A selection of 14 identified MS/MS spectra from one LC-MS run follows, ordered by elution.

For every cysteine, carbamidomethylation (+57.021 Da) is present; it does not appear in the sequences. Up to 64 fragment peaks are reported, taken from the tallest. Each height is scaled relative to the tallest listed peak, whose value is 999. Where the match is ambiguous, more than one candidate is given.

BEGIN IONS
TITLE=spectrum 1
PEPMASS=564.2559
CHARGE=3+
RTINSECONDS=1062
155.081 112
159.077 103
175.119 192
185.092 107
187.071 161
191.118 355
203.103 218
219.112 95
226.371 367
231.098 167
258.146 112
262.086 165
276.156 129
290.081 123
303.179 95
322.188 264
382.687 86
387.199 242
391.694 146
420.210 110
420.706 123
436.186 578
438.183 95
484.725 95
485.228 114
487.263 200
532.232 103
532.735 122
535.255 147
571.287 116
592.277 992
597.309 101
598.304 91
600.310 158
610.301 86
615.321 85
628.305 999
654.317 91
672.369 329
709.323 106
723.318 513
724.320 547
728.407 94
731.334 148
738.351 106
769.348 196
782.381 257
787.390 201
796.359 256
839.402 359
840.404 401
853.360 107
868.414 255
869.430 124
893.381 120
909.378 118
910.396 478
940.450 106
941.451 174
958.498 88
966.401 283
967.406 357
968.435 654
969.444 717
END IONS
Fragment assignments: internal GP (155.081); internal GE-CO (159.077); internal PS (185.092); internal GE (187.071); a2 (203.103); b2 (231.098); y2-H2O (258.146); internal CE-CO (262.086); y2 (276.156); internal CE (290.081); b8-H2O²⁺ (382.687); b3 (387.199); b8²⁺ (391.694); b9²⁺ (420.210); y3 (436.186); b10²⁺ (484.725); b10²⁺+i (485.228); y10²⁺ (532.232); y10²⁺+i (532.735); y4 (535.255); b5 (571.287); y5 (592.277); a6 (600.310); b6-H2O (610.301); b6 (628.305); y6 (723.318); b8 (782.381); b9 (839.402); y8 (909.378); a10 (940.450); y9 (966.401); b10 (968.435); b10+i (969.444)
Peptide matches: {"TERPSGPGGEMGVCEK": "99%"}

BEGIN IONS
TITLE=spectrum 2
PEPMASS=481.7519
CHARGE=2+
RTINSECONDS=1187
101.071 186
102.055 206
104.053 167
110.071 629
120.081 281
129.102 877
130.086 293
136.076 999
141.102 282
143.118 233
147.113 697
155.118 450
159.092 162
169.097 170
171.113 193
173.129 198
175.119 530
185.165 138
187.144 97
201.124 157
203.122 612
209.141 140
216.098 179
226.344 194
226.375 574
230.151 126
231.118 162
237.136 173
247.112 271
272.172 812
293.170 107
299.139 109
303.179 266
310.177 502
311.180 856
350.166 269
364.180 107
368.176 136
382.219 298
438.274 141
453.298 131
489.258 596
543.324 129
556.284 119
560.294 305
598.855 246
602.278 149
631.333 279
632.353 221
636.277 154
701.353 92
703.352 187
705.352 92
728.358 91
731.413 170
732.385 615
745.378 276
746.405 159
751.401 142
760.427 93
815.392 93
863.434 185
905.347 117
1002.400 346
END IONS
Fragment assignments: imm E (102.055); imm M (104.053); y1-H2O (129.102); y1-NH3 (130.086); y1 (147.113); a2 (203.122); b2 (231.118); y7 (732.385); y8 (863.434)
Peptide matches: {"VMALNSAEK": "90%"}

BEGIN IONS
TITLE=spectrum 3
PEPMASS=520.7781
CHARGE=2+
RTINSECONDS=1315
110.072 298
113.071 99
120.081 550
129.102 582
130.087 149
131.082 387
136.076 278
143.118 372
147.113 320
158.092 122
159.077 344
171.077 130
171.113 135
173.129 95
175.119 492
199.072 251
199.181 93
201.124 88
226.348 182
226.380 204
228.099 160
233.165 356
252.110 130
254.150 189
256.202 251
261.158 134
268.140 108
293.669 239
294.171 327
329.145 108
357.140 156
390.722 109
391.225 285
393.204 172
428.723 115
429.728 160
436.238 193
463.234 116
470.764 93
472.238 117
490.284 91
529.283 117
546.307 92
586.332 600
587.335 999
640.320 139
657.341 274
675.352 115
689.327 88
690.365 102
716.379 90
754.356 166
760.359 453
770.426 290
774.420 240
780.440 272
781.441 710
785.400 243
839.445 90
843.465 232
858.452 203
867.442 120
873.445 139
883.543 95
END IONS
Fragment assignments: y1-NH3 (158.092); y1 (175.119); b2 (268.140)
Peptide matches: {"[-17.0265]-QRVEEQLR": "90%"}

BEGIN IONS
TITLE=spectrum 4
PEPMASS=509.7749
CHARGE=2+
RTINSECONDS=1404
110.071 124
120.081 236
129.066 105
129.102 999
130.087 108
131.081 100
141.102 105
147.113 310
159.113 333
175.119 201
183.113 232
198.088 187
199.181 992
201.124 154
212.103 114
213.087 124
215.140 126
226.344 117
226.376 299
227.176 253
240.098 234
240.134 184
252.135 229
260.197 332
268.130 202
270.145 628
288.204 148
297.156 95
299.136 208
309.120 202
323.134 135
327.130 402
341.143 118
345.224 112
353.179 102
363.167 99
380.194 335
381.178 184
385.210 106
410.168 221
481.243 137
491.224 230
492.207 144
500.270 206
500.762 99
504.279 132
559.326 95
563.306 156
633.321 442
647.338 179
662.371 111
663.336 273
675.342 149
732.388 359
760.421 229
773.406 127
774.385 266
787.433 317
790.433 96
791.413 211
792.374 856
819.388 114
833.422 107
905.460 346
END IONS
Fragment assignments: y1-H2O (129.102); y1-NH3 (130.087); y1 (147.113); a2 (201.124); y2 (260.197); y5 (563.306); y6 (662.371); y7-NH3 (773.406); y7 (790.433); y8 (905.460)
Peptide matches: {"LDQVSSEIK": "85%", "LIESDLNSK": "10%"}
Different peptides fit this precursor.

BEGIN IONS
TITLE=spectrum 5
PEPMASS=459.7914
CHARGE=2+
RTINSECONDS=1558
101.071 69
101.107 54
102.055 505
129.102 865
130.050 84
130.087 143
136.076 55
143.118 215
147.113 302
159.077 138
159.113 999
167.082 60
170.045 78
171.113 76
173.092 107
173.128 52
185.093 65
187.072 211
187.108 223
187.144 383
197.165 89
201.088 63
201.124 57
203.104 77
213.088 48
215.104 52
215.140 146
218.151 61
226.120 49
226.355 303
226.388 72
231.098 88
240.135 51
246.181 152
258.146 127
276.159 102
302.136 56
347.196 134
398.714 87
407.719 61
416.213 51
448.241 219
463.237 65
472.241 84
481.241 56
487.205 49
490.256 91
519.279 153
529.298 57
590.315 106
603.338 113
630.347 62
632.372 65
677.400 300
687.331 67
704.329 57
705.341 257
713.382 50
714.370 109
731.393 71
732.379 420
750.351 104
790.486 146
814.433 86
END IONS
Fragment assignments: imm Q (101.071); a1 (101.107); y1-H2O (129.102); y1-NH3 (130.087); y1 (147.113); y2-NH3 (201.124); y2 (218.151); y6 (677.400); y7 (790.486)
Peptide matches: {"KIAFQLAK": "90%"}
Further peaks fit a co-eluting peptide: TLKGETTTEAVDAATAEK, 4+, precursor 459.74. Ions: b2 (215.140); y4 (448.241); y5 (519.279); b5 (529.298); y6 (590.315); b6 (630.347); y7 (705.341); b7 (731.393)

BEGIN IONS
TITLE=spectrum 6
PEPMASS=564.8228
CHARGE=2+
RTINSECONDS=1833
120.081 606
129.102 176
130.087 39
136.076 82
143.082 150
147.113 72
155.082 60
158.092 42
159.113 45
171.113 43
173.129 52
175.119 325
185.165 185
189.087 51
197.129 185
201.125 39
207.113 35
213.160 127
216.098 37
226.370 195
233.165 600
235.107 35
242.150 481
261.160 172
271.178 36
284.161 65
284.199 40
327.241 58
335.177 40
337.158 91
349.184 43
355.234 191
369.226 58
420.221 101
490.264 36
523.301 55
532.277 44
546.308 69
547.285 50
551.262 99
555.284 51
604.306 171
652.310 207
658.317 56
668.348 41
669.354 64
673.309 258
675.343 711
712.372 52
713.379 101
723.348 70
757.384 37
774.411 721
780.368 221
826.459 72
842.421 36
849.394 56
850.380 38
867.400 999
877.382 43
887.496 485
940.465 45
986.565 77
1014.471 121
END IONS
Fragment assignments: b2 (143.082); y1-NH3 (158.092); y1 (175.119); b3 (242.150); internal AVL (284.199); a4 (327.241); b4 (355.234); y4 (490.264); y5 (604.306); y6-NH3 (658.317); y6 (675.343); y7-NH3 (757.384); y7 (774.411); y8 (887.496); y9 (986.565)
Peptide matches: {"AAVLVANTVDR": "99%"}
Further peaks fit a co-eluting peptide: LFSGATMASSR, 2+, precursor 564.28. Ions: b2 (261.160); y3 (349.184); y4 (420.221); y5 (551.262); y6 (652.310); y7 (723.348); y8 (780.368); y9 (867.400); y10 (1014.471)

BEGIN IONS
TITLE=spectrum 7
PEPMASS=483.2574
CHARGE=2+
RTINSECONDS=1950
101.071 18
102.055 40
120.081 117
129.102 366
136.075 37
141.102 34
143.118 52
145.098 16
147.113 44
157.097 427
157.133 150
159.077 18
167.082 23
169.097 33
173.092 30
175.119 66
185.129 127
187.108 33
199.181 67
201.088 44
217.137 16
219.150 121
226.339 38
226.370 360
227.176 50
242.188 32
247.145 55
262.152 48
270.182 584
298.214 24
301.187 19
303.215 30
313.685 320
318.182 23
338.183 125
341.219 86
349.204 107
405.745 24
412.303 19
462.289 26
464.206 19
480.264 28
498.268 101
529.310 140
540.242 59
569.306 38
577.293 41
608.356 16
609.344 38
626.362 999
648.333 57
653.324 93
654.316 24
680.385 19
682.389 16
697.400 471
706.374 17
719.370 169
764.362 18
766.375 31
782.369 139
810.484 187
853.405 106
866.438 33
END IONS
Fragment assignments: imm F (120.081); y1 (175.119); a2 (219.150); b2 (247.145); y2 (262.152); b3 (318.182); y4 (464.206); y5 (577.293); y6 (648.333); y7 (719.370); y8 (866.438)
Peptide matches: {"VFAALSDSR": "90%"}

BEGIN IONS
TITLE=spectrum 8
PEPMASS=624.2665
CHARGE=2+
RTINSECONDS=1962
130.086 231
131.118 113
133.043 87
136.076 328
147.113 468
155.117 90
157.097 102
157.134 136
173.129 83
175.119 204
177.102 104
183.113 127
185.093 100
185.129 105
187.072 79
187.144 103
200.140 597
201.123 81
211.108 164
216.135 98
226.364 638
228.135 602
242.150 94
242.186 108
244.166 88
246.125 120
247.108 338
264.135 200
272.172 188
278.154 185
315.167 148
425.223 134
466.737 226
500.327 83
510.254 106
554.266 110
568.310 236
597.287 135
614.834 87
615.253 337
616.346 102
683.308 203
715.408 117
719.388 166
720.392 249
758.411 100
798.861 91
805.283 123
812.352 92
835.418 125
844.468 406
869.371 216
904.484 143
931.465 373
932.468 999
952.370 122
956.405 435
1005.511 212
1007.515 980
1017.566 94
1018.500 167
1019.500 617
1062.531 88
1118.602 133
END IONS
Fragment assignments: y1-NH3 (130.086); imm Y (136.076); y1 (147.113); a2 (264.135); y2 (278.154); y3 (425.223); y4 (554.266); y5 (683.308); y6 (812.352); y7 (869.371); b8-H2O (952.370); y8 (956.405)
Peptide matches: {"QYSGEEEFMK": "99%"}
Further peaks fit a co-eluting peptide: NLSPDGQYVPR, 2+, precursor 623.32. Ions: y1 (175.119); b2 (228.135); y2 (272.172); b3 (315.167); y6 (719.388); y8 (931.465); y9 (1018.500)

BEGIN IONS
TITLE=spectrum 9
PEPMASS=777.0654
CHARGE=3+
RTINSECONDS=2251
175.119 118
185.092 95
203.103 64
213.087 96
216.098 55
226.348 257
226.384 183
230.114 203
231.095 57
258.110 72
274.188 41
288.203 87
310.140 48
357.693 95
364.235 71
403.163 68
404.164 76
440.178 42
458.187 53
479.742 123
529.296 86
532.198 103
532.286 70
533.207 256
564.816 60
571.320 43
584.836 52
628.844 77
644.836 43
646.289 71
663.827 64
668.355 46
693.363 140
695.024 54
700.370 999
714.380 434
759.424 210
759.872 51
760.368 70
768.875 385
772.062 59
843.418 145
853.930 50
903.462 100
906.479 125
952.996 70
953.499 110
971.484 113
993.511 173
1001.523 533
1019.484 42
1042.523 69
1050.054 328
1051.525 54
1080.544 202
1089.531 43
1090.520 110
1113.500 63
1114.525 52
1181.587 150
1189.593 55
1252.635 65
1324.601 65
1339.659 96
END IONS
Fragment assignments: y1 (175.119); a2 (203.103); b2-H2O (213.087); b2 (231.095); internal GEA (258.110); b3-H2O (310.140); y6²⁺ (357.693); internal EAQE (458.187); y20³⁺ (700.370); y6 (714.380); y7 (843.418); y16²⁺ (853.930); y17²⁺ (903.462); y18²⁺ (952.996); y18²⁺+i (953.499); y8 (971.484); y19²⁺ (1001.523); y9 (1042.523); y20²⁺ (1050.054)
Peptide matches: {"ETPPVVRPAGPGEAQEPEELAR": "90%"}
Further peaks fit a co-eluting peptide: QSSATSSFGGLGGGSVR, 2+, precursor 777.89. Ions: b2 (216.098); y2 (274.188); y6 (532.286); y10 (906.479); y11 (993.511); y12 (1080.544); y13 (1181.587); y14 (1252.635); y15 (1339.659)

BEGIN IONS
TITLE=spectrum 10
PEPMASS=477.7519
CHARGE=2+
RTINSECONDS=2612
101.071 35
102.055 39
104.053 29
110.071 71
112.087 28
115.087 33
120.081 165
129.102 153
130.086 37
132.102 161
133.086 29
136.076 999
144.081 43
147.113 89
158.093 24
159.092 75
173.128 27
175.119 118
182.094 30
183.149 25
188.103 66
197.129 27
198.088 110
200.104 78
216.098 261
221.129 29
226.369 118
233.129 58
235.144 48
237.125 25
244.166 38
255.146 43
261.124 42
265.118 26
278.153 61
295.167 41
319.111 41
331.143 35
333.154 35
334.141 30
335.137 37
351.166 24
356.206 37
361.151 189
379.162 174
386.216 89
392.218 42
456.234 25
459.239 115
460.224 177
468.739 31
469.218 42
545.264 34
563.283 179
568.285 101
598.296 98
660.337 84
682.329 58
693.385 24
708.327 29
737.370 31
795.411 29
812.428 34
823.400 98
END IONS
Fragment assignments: imm E (102.055); imm F (120.081); y1 (132.102); imm Y (136.076); y2 (295.167); internal FGE (334.141); y3 (392.218); b5 (563.283); b6 (660.337); b7 (823.400)
Peptide matches: {"KTFGEPYL": "90%"}

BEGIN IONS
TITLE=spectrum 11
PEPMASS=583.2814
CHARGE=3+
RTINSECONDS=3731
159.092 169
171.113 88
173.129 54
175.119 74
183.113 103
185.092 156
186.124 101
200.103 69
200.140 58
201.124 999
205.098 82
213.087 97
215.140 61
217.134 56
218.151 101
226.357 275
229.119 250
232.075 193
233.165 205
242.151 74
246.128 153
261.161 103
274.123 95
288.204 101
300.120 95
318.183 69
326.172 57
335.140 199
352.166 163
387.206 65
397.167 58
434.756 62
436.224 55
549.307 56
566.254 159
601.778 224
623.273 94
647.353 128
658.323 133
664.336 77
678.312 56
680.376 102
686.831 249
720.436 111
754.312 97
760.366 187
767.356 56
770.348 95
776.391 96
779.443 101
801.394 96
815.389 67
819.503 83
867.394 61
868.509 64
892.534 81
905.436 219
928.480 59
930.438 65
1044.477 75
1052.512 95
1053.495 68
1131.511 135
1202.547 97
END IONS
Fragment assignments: y2-H2O (200.140); a2 (201.124); y2 (218.151); b2 (229.119); internal GLA (242.151); internal LFG (318.183); y4 (436.224); y5 (549.307); y10²⁺ (566.254); y11²⁺ (601.778); y12²⁺ (658.323); y6 (664.336); y13-NH3²⁺ (678.312); y13²⁺ (686.831); y14²⁺ (760.366); y7 (801.394); y8 (930.438); y9 (1044.477); y10 (1131.511); y11 (1202.547)
Peptide matches: {"DLFGLASNEHDLSMAK": "99%"}

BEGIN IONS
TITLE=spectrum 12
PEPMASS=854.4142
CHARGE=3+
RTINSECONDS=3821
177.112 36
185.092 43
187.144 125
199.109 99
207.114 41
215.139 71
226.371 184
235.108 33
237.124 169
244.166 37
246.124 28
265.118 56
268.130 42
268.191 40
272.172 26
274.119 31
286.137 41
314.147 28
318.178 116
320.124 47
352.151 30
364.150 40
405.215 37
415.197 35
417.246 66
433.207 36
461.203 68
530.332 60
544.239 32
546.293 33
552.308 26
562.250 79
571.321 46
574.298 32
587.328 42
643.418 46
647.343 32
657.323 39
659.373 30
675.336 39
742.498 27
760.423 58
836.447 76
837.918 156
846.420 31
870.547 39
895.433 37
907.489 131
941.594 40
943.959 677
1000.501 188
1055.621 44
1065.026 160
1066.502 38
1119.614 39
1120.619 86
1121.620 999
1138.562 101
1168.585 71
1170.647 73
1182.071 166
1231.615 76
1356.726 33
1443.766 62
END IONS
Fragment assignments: b2 (199.109); b3-H2O (268.130); y2 (272.172); b3 (286.137); internal SFE (364.150); a4 (405.215); b4-H2O (415.197); b4 (433.207); internal PSFE (461.203); b5-H2O (544.239); b5 (562.250); a6 (647.343); b6-H2O (657.323); b6 (675.336); y14²⁺ (837.918); y15²⁺ (895.433); y16²⁺ (943.959); y17²⁺ (1000.501); y18²⁺ (1065.026); y19²⁺ (1138.562); y20²⁺ (1182.071); y10 (1231.615)
Peptide matches: {"TPSFELPDASERPPTYCELVPR": "90%"}

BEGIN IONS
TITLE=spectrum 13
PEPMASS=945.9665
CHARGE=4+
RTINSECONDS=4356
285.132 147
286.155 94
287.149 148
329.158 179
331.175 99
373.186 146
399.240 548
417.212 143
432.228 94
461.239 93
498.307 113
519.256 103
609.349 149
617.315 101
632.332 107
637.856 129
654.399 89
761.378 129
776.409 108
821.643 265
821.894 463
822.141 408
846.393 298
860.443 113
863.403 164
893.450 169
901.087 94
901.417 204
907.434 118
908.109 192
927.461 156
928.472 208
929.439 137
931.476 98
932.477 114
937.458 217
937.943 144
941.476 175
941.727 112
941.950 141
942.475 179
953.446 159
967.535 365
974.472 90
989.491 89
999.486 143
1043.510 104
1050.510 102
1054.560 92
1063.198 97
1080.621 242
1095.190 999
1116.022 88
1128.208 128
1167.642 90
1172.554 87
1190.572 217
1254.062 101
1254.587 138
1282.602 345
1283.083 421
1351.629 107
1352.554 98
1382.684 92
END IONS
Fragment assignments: internal LVW (399.240); internal LVWV (498.307); y5 (519.256); b10²⁺ (609.349); y6 (632.332); b11²⁺ (637.856); b5 (654.399); y7 (761.378); y8 (860.443); y25³⁺ (901.087); y25³⁺+i (901.417); b25³⁺ (931.476); precursor-H2O⁴⁺ (941.476); precursor-NH3⁴⁺ (941.727); b8 (967.535); b26³⁺ (974.472); y9 (989.491); y10-NH3 (1043.510); b28³⁺ (1050.510); b9 (1080.621); y21²⁺ (1116.022); y11-NH3 (1172.554); y23²⁺ (1254.062); y24²⁺ (1282.602)
Peptide matches: {"RLVWVPSELHGFEAAALRDEGEEEAEVELAESGR": "90%"}

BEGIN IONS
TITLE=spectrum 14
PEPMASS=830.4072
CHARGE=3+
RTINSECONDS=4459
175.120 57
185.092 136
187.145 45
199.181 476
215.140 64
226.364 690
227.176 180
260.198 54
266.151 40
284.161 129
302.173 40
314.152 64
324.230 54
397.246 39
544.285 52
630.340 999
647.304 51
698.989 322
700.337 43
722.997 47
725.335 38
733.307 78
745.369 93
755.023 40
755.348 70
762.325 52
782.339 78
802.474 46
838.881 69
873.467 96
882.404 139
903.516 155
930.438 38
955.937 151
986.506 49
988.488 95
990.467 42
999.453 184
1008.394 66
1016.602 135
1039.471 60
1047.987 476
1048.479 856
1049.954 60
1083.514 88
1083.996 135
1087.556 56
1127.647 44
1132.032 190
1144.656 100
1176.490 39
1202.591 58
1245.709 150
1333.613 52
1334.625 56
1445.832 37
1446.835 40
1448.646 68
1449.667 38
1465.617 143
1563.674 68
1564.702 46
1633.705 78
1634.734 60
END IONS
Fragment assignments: y1 (175.120); internal PS (185.092); a2 (199.181); b2 (227.176); internal PAP (266.151); b3 (324.230); y10²⁺ (544.285); y6 (630.340); internal PSFSLD (647.304); y7 (745.369); y21³⁺ (755.023); y14²⁺ (782.339); y15²⁺ (838.881); y8 (873.467); y16²⁺ (882.404); b17²⁺ (930.438); y17²⁺ (955.937); y9 (988.488); y18²⁺ (999.453); y19-NH3²⁺ (1039.471); y19²⁺ (1047.987); y19²⁺+i (1048.479); y20²⁺ (1083.514); y10 (1087.556); y21²⁺ (1132.032); y11 (1202.591); y12 (1333.613); y12+i (1334.625); y13 (1448.646); y14 (1563.674)
Peptide matches: {"LLPAPSFSLDDMDVDKDPGGMLR": "99%"}
Further peaks fit a co-eluting peptide: ITSLTQLTDNLTVLK, 2+, precursor 830.48. Ions: b2 (215.140); y2 (260.198); b3 (302.173); y7 (802.474); y8 (903.516); y9 (1016.602); y10 (1144.656); y11 (1245.709); y13 (1445.832)

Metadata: The biological material was derived from Homo sapiens. The digesting enzyme was trypsin. Spectra from Orbitrap Exploris 480, fragmentation method HCD.